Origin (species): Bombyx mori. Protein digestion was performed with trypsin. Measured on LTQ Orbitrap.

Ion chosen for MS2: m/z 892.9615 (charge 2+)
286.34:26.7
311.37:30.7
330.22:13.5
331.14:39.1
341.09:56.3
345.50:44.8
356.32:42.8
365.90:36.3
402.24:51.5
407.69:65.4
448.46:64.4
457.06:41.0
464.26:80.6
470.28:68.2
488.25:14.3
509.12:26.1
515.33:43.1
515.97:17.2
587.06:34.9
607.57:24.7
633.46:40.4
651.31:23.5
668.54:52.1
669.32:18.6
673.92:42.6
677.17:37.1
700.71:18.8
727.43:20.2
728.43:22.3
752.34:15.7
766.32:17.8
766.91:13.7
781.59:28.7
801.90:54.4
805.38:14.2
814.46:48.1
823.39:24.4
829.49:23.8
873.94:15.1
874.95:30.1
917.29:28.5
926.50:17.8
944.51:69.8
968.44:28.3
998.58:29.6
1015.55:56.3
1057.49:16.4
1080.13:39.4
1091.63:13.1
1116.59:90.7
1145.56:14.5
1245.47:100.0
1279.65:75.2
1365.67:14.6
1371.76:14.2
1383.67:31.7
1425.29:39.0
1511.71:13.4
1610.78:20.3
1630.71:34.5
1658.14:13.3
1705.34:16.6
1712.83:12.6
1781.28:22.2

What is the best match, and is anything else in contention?
SFTGLYTADTNVIGAVR (0.99)

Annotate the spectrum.
| m/z | ion |
|---|---|
| 1116.59 | y11 |
| 1279.65 | y12 |
| 944.51 | y9 |
| 1015.55 | y10 |
| 402.24 | y4 |
| 515.33 | y5 |
| 1383.67 | b13 |
| 823.39 | b8-H2O |
| 829.49 | y8 |
| 651.31 | b6-H2O |
| 728.43 | y7 |
| 1610.78 | b16 |
| 669.32 | b6 |
| 926.50 | y9-H2O |
| 1057.49 | b10 |
| 1365.67 | b13-H2O |
| 488.25 | b5-H2O |
| 766.91 | y15-H2O(2+) |
| 1511.71 | b15 |

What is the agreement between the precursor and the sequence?
Taking 892.9625 as the calculated m/z, the error equals -1.1 ppm.

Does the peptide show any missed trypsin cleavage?
Missed cleavages: none.

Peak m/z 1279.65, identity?
The peak at m/z 1279.65 is y12: the last 12 residues (YTADTNVIGAVR), charge 1+.